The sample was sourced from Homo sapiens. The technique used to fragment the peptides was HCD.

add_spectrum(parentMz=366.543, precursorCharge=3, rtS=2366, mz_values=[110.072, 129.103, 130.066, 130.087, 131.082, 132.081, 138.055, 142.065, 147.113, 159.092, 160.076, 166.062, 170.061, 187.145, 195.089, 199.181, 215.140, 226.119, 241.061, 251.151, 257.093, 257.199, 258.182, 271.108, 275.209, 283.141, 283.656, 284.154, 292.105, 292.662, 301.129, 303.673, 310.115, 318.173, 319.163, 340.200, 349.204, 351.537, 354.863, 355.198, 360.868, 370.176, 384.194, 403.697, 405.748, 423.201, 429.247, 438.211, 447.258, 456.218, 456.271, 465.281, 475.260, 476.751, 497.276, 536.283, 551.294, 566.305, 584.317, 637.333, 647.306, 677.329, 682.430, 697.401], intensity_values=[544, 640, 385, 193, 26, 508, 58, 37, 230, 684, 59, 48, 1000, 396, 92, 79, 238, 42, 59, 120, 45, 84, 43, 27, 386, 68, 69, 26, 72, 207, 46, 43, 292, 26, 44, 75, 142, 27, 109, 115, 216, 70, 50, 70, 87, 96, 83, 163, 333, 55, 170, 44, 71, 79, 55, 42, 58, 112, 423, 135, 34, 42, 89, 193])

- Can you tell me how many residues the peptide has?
  The peptide is 9 residues long.

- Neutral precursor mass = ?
  1096.607 Da. Working: subtract the proton mass 1.00728 from the m/z, then multiply by 3.

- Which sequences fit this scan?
  WTLIHGDKK, firm

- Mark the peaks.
  - imm(H), 110.072
- y1-H2O, 129.103
- y1-NH3, 130.087
- y1, 147.113
- imm(W), 159.092
- internal TL-CO, 187.145
- internal HG, 195.089
- internal TL, 215.140
- internal IH, 251.151
- y2-H2O, 257.199
- y2-NH3, 258.182
- y2, 275.209
- y5-H2O++, 283.656
- y5++, 292.662
- internal HGD, 310.115
- y6-H2O++, 340.200
- y6++, 349.204
- precursor-NH3+++, 360.868
- y7++, 405.748
- internal IHGD, 423.201
- y4-H2O, 429.247
- internal HGDK, 438.211
- y4, 447.258
- y8++, 456.271
- internal TLIH, 465.281
- y5-H2O, 566.305
- y5, 584.317
- y6, 697.401

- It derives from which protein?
  Cytosolic 10-formyltetrahydrofolate dehydrogenase (ALDH1L1, O75891), residues 121 to 129.

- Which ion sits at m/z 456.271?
  The annotation at m/z 456.271 is y8++, which stands for the last 8 residues (TLIHGDKK), charge 2+.

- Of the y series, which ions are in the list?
  y1, y2, y4, y5, y6, y7 and y8.